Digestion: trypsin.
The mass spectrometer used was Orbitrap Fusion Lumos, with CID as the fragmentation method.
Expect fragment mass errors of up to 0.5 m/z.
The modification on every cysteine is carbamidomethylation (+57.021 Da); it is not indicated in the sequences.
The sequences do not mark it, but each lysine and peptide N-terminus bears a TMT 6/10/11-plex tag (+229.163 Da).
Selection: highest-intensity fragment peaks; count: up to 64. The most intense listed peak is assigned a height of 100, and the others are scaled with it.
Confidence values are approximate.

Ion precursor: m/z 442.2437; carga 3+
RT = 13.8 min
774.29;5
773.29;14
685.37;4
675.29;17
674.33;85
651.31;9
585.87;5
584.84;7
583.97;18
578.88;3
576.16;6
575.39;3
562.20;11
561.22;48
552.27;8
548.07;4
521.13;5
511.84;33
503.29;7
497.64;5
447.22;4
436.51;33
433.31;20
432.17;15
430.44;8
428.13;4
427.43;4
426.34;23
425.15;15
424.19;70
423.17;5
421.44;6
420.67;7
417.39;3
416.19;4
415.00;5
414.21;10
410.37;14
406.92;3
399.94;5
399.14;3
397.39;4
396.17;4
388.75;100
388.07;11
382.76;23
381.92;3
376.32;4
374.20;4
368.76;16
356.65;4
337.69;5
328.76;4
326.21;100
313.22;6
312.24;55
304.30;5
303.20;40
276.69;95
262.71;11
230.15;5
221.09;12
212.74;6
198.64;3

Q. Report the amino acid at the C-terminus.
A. R = arginine.

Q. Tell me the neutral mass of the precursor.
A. The value is 1323.709 Da, the product of (m/z − 1.00728) and 3.

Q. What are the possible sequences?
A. GHQVIEEQR (prob. 99%)

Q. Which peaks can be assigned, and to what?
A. 276.69 b3++, 303.20 y2, 326.21 b4++, 337.69 y5++, 382.76 b5++, 414.21 y3-H2O, 424.19 b2, 425.15 b2 13C, 432.17 y3, 436.51 parent-H2O+++, 447.22 b6++, 511.84 b7++, 552.27 b3, 561.22 y4, 562.20 y4 13C, 651.31 b4, 674.33 y5, 675.29 y5 13C, 773.29 y6, 774.29 y6 13C

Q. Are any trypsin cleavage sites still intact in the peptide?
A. Count: 0.

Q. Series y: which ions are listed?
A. y2, y3, y4, y5 and y6.

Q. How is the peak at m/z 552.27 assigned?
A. m/z 552.27 = b3; the first 3 residues (GHQ), charge 1+.